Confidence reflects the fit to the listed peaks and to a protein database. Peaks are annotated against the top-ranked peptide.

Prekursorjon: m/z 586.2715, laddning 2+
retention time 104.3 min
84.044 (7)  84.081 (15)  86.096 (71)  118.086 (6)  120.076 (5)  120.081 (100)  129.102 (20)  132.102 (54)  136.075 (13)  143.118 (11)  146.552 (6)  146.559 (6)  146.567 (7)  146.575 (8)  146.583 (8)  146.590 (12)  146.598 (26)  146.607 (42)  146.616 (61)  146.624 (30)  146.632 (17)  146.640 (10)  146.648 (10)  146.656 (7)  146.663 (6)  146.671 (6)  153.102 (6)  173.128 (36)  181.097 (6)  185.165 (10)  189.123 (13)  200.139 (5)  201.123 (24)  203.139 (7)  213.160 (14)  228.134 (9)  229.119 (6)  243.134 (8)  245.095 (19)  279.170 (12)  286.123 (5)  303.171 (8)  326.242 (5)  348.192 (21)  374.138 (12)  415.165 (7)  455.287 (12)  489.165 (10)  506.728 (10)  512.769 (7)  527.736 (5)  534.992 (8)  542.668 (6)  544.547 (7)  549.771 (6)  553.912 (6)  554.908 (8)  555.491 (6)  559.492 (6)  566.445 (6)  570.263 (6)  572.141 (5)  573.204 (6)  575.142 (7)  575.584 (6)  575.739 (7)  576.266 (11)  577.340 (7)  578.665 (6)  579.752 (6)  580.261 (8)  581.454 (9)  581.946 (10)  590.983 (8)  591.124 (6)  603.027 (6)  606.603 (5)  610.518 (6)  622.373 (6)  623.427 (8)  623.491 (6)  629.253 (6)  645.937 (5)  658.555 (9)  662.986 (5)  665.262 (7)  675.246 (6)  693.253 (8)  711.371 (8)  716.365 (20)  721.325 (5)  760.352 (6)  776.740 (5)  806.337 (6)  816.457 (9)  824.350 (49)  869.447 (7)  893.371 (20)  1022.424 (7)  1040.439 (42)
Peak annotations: 132.10 y_1, 279.17 y_2, 580.26 y_5, 824.35 y_7, 201.12 b_2, 348.19 b_3, 721.33 b_6, 893.37 b_8, 1040.44 b_9, 760.35 y_7-CH4SO, 806.34 y_7-H2O, 1022.42 b_9-H2O, 173.13 a_2, 374.14 PM[Oxidation]E internal, 489.17 PM[Oxidation]ED internal, 693.25 PM[Oxidation]EDGF internal, 84.04 imm(E-H2O), 86.10 imm(L/I), 120.08 imm(F)
Potential peptides:
1. SLFPM[Oxidation]EDGFL - confident
Elemental formula: C54H78N10O17S | Monoisotopic mass: 1170.5267 Da | Mass error: +1.5 ppm | Matched intensity: 39% | Cleavages seen: 6 of 9 | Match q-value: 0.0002 | Source protein: Cytoplasmic polyadenylation element-binding protein 4 (CPEB4, Q17RY0) | Residues: 431-440 | Taxon: Homo sapiens | Precursor neutral mass: 1170.528 Da | Residues whose order the peaks leave open: S1-L2, P4-M5, D7-G8

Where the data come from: The sample was sourced from Homo sapiens. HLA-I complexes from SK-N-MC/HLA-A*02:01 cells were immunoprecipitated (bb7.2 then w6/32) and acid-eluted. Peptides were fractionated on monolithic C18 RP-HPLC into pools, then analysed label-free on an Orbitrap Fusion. Conditions of this sample: run type: fraction series; strain: SK-N-MC expressing HLA-A*02:01; material: cells; health: Ewing sarcoma; treatment: interferon gamma; dose: 100 IU/mL; time: 24 h; extract: HLA class I peptides (bb7.2 immunoprecipitation); fraction: 4. Keep in mind that nobody digested this sample with a protease before measuring it. Note that the data were acquired on Orbitrap Fusion with HCD fragmentation.